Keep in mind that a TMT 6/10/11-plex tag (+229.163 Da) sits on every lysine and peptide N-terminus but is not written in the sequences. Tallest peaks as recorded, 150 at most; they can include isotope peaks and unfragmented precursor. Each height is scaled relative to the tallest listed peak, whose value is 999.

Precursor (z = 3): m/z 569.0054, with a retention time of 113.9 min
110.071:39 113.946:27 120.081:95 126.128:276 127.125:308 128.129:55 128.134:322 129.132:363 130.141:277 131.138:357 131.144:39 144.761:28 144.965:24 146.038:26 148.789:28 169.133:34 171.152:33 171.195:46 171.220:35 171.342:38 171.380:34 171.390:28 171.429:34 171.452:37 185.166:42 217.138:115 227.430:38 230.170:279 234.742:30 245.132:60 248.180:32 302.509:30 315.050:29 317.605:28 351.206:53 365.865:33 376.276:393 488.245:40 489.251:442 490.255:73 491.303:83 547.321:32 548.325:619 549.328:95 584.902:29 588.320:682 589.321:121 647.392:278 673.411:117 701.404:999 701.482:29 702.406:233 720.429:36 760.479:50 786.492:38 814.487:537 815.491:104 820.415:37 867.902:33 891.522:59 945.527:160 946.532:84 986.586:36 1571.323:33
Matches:
  GSDVIIMLVGN(deam)K (confidence 0.99)
Formula: C70[13C]8H135N15[15N]2O22S; Theoretical neutral mass: 1703.9897 Da; Intensity explained: 86%; Backbone bonds with an ion: 9 of 11; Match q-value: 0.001; Residues whose order the peaks leave open: G1-D3
Identified fragments: tag reporter 126.13; tag reporter 127.13; tag reporter 128.13; tag reporter 128.13; tag reporter 129.13; tag reporter 130.14; tag reporter 131.14; tag reporter 131.14; internal IM-28 217.14; whole tag 230.17; internal IM 245.13; y(1) 376.28; b(3) 489.25; b(3) isotope 490.26; y(2) 491.30; y(3) 548.33; y(3) isotope 549.33; b(4) 588.32; b(4) isotope 589.32; y(4) 647.39; a(5) 673.41; b(5) 701.40; b(5) isotope 702.41; y(5) 760.48; a(6) 786.49; b(6) 814.49; b(6) isotope 815.49; y(6) 891.52; b(7) 945.53; b(7) isotope 946.53

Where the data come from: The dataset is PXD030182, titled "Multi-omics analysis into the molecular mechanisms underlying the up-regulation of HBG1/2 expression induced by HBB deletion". The sample was taken from Homo sapiens. The study asks how homozygous knockout of HBB in the human erythroid progenitor cell line HUDEP2 leads to up-regulation of HBG1/2 (fetal globin). Wild-type and HBB-knockout cells (three biological replicates each) were compared by ATAC-seq, RNA-seq, TMT-labelled proteomics and TiO2-enriched phosphoproteomics. Conditions of this sample: strain: HUDEP2; material: cells; mixed conditions: wild type and HBB knockout. Proteolysis: trypsin. Run on LTQ Orbitrap, fragmented with HCD.